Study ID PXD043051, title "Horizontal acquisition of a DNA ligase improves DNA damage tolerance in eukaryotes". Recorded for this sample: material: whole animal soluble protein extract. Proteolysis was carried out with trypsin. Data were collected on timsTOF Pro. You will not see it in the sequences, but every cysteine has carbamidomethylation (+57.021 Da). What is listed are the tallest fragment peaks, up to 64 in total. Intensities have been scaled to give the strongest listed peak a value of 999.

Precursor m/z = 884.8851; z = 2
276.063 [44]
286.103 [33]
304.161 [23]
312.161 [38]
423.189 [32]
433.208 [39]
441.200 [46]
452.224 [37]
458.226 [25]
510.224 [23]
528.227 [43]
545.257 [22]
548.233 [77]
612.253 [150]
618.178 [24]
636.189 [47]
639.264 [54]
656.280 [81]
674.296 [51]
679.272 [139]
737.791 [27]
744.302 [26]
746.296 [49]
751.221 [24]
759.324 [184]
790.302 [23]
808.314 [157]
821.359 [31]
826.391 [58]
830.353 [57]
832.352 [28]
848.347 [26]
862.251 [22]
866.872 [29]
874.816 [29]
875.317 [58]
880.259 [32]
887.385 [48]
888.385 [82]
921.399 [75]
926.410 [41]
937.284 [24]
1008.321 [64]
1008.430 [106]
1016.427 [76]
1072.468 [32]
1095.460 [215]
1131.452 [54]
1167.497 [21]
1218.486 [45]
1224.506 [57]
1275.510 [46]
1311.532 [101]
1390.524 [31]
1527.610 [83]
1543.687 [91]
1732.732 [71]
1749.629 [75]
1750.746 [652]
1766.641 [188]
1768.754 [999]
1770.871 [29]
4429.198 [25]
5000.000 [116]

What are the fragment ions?
y(2) +ER at 304.161, y(3) +E at 433.208, y(4) +D at 548.233, y(5) +M at 679.272, y(6) +E at 808.314, y(7) +L at 921.399, y(8) +S at 1008.430, y(9) +S at 1095.460, y(10) +E at 1224.506, y(11) +S at 1311.532, y(11)²⁺ at 656.280, y(13) +SE at 1527.610, b(4) at 458.226, b(5) +S at 545.257, b(6) +E at 674.296, y(6)-H2O at 790.302, b(4)-NH3 at 441.200, b(5)-NH3 at 528.227, b(7)-NH3 at 744.302, b(8)-H2O at 830.353, b(10)-H2O at 1072.468, parent at 1768.754

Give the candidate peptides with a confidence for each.
QLSESESSLEMDEER, firm, 99%

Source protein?
Coiled-coil domain-containing protein 6 (EDS130_LOCUS17031, A0A814JSI5, Adineta ricciae), residues 324 to 338; number of other genes with the same peptide: 14.

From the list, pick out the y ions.
y2, y3, y4, y5, y6, y7, y8, y9, y10, y11 and y13.

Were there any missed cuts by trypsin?
Zero missed sites.